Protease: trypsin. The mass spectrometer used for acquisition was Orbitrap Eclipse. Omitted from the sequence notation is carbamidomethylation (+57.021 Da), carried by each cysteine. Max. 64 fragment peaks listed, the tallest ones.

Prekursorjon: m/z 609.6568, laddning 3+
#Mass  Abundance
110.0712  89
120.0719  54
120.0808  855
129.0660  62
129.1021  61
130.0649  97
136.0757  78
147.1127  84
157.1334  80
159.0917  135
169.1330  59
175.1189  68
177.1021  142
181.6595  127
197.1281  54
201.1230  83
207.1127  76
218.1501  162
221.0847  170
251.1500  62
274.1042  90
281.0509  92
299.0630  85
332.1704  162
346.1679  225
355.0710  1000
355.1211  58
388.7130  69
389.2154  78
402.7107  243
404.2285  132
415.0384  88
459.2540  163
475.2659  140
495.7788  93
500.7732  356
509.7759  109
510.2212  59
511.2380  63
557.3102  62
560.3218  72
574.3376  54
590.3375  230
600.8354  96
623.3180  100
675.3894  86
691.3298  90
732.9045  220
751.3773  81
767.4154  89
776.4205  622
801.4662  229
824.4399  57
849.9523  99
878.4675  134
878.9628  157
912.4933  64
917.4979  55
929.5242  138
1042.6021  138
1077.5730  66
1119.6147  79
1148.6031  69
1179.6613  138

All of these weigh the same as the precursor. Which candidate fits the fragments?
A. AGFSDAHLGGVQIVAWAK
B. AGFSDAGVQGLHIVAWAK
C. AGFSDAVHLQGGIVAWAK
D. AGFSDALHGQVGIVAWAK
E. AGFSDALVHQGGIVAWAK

C (AGFSDAVHLQGGIVAWAK). Tally of matched b and y ions: 11 for A, 11 for B, 16 for C, 11 for D and 13 for E.

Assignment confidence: 0.99
Peak identities:
mz,ion
120.0808,imm. F
776.4205,y15++
590.3375,y11++
801.4662,y8+
732.9045,y14++
218.1501,y2+
878.9628,y17++ iso1
475.2659,y4+
929.5242,y9+
1179.6613,y11+
1042.6021,y10+
159.0917,imm. W
878.4675,y17++
404.2285,y3+
849.9523,y16++
274.1042,internal SDA
110.0712,imm. H
767.4154,y15-H2O++
675.3894,y13++
147.1127,y1+
201.1230,y2-NH3+
912.4933,y9-NH3+
251.1500,internal HL
129.0660,b2+
557.3102,y5-NH3+
129.1021,y1-H2O+
574.3376,y5+